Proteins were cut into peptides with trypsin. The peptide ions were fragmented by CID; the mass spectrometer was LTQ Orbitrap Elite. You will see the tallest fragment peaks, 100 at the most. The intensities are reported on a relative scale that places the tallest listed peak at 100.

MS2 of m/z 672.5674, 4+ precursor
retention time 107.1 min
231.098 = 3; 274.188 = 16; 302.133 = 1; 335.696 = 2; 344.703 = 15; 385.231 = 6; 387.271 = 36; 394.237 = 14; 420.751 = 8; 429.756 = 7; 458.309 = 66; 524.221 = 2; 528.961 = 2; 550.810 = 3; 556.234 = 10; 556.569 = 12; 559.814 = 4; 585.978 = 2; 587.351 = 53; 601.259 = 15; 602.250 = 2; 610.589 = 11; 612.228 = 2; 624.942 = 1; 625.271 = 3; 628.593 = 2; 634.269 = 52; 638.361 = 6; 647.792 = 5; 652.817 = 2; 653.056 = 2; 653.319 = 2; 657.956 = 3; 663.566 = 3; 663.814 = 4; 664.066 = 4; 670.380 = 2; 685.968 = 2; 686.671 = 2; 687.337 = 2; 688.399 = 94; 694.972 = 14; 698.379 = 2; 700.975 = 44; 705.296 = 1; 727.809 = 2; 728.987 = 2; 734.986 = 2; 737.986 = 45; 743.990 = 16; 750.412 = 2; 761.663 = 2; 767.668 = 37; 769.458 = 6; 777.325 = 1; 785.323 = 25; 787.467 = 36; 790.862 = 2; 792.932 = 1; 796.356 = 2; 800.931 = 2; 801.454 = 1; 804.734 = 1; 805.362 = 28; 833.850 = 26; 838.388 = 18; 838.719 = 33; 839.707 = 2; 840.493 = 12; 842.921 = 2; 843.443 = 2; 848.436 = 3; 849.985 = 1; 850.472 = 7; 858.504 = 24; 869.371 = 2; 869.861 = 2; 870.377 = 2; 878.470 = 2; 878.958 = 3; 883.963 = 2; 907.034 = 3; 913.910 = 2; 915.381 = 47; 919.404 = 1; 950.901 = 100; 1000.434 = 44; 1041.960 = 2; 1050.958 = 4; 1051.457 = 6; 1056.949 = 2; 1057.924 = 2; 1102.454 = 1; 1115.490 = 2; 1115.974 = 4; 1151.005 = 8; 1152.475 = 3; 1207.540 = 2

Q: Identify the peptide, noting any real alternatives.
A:
* GYFEDRRPSAN[Deamidated]C[Carbamidomethyl]DPYAVTEAIVR (highly likely, 90%)

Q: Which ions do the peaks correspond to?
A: TE internal at 231.098 | y2 at 274.188 | TEA internal at 302.133 | y6-H2O++ at 335.696 | y6++ at 344.703 | y7-H2O++ at 385.231 | y3 at 387.271 | y7++ at 394.237 | y8-H2O++ at 420.751 | y8++ at 429.756 | y4 at 458.309 | y10-H2O++ at 550.810 | b14+++ at 556.234 | b14+++ isotope at 556.569 | y10++ at 559.814 | y5 at 587.351 | b15+++ at 610.589 | b5 at 612.228 | b16+++ at 634.269 | b11++ at 647.792 | y6 at 688.399 | b18+++ at 700.975 | b12++ at 727.809 | b19+++ at 743.990 | b20+++ at 767.668 | y7-H2O at 769.458 | b13++ at 785.323 | y7 at 787.467 | b21+++ at 805.362 | b14++ at 833.850 | b22+++ at 838.388 | b22+++ isotope at 838.719 | y8-H2O at 840.493 | y8 at 858.504 | b15++ at 915.381 | b16++ at 950.901 | b17++ at 1000.434 | b18-H2O++ at 1041.960 | b18++ at 1050.958 | b18++ isotope at 1051.457 | b19++ at 1115.490 | b20++ at 1151.005 | b21++ at 1207.540

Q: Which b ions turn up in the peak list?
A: b5, b11, b12, b13, b14, b15, b16, b17, b18, b19, b20, b21 and b22.